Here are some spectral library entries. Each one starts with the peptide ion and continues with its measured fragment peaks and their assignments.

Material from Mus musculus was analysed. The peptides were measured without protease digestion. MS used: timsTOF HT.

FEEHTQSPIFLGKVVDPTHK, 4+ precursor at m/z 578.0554
<pre>
- mz:241.637 ab:24 (y4++)
- mz:325.567 ab:14
- mz:351.747 ab:18
- mz:387.668 ab:14
- mz:412.664 ab:25
- mz:416.187 ab:13
- mz:468.074 ab:13
- mz:469.705 ab:40 (b8-H2O++)
- mz:482.275 ab:100 (y4+)
- mz:484.280 ab:21 (y13+++)
- mz:487.974 ab:12
- mz:488.323 ab:13
- mz:490.782 ab:25 (y9++)
- mz:496.934 ab:15
- mz:513.298 ab:15 (y14+++)
- mz:526.243 ab:14 (b9-H2O++)
- mz:528.773 ab:16
- mz:532.638 ab:12
- mz:533.271 ab:12
- mz:535.250 ab:30 (b9++)
- mz:544.223 ab:13
- mz:545.344 ab:13
- mz:545.998 ab:15
- mz:547.324 ab:33 (y10++)
- mz:548.809 ab:16
- mz:550.349 ab:15
- mz:565.630 ab:12
- mz:566.048 ab:13
- mz:573.549 ab:16 (parent-H2O++++)
- mz:573.899 ab:16
- mz:574.556 ab:17
- mz:603.330 ab:18
- mz:603.524 ab:16
- mz:608.779 ab:13 (b10++)
- mz:620.853 ab:59 (y11++)
- mz:620.866 ab:19
- mz:635.350 ab:13 (y17+++)
- mz:673.032 ab:26
- mz:677.398 ab:28 (y12++)
- mz:678.366 ab:18 (y18+++)
- mz:690.625 ab:13
- mz:696.370 ab:34 (y6+)
- mz:697.405 ab:15
- mz:711.033 ab:13
- mz:721.378 ab:30 (y19+++)
- mz:722.056 ab:20
- mz:725.913 ab:15
- mz:725.922 ab:43 (y13++)
- mz:751.711 ab:15
- mz:759.445 ab:19
- mz:769.926 ab:13
- mz:795.434 ab:23 (y7+)
- mz:795.446 ab:15
- mz:799.411 ab:14
- mz:816.138 ab:12
- mz:840.941 ab:18
- mz:841.340 ab:26 (b7-H2O+)
- mz:842.360 ab:12
- mz:859.359 ab:46 (b7+)
- mz:865.954 ab:13
- mz:872.523 ab:15
- mz:905.848 ab:12
- mz:940.446 ab:12
- mz:1070.497 ab:19
</pre>
Estimated probability: 0.99